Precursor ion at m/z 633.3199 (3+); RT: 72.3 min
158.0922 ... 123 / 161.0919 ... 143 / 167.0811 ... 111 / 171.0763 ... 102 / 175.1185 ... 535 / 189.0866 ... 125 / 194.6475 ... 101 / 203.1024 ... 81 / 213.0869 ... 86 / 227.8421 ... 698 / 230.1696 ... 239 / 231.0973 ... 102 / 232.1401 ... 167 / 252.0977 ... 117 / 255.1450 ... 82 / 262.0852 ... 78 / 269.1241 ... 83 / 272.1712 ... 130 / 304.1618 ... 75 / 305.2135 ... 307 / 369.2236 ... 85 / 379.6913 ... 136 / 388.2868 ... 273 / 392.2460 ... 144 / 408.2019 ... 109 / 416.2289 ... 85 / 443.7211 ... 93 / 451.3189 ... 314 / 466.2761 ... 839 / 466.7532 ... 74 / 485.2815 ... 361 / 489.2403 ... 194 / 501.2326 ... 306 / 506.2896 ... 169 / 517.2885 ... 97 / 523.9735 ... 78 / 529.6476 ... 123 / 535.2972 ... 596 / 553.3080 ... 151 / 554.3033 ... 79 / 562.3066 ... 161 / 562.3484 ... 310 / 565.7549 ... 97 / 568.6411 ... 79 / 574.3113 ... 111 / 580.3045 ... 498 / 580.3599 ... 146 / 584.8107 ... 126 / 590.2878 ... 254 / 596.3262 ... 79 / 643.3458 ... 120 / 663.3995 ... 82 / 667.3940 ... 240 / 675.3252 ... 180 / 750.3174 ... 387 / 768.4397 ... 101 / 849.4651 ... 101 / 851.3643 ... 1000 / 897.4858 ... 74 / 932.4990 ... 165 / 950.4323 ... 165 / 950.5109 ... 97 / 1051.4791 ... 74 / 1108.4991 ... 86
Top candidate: [TMTpro]-SNHDGADETSEK[TMTpro]
Match confidence: 99%
PTMs: a TMTpro tag on the N-terminus and a TMTpro tag on K12 | Chemical formula: C65[13C]14H126N18[15N]4O31 | Calculated mass: 1896.9310 Da | Precursor error: +3.6 ppm | Protein match: Isoform 2 of Protein SET (SET, Q01105-2) | Organism: Homo sapiens | Observed mass: 1896.938 Da | Termini: one end was not made by the enzyme | Stretches of unproven order: none
Assignments:
whole tag: 305.2135
b4^2: 379.6913
b1: 392.2460
b5^2: 408.2019
b6^2: 443.7211
y1: 451.3189
b7^2: 501.2326
b2: 506.2896
y2-H2O: 562.3484
b8^2: 565.7549
y2: 580.3599
b3: 643.3458
y3: 667.3940
y4: 768.4397
y5: 897.4858

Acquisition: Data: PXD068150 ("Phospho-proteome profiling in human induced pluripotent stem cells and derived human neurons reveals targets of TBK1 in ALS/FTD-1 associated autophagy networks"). Source organism: Homo sapiens. The sample: method: TMTpro 18-plex, Orbitrap HCD MS2. The digestion used trypsin. Fragmentation = HCD.